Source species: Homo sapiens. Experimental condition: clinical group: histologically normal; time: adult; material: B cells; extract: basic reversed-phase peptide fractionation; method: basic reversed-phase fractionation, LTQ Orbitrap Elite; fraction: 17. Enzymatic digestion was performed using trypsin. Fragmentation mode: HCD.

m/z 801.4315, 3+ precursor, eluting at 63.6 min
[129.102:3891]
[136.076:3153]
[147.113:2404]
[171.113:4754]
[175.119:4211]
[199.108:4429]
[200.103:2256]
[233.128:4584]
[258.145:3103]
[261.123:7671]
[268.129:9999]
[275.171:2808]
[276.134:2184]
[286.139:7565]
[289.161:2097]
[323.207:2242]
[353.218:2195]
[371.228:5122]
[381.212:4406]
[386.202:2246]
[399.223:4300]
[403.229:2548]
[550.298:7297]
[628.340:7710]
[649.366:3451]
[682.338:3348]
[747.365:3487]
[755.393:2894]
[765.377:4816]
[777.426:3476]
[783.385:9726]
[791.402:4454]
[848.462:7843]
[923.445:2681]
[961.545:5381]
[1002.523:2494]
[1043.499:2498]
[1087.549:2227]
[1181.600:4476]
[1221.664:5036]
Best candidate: PTSIPPKEETTPYIAQVFQQK
Assignment confidence: 90%
Next best: n/a
Mods: none; Formula: C110H172N26O34; Error: +8.2 ppm; Bonds covered: 12 of 20; Measured neutral mass: 2401.273 Da; Stretches of unproven order: P1-T2, P5-T11, P12-Y13
Peak labels:
- b3-H2O, 268.13
- y7, 848.46
- internal PY, 261.12
- b3, 286.14
- y4, 550.30
- y8, 961.55
- a4, 371.23
- y10, 1221.66
- a2, 171.11
- internal PY-CO, 233.13
- b11, 1181.60
- b2, 199.11
- b4-H2O, 381.21
- b4, 399.22
- y1-H2O, 129.10
- y6, 777.43
- y5, 649.37
- internal PPKEET, 682.34
- imm. Y, 136.08
- a3, 258.15
- y2, 275.17
- y3, 403.23
- y17(2+), 1002.52
- y1, 147.11
- internal AQ, 200.10
- y3-NH3, 386.20
- internal PPK, 323.21
- internal FQ, 276.13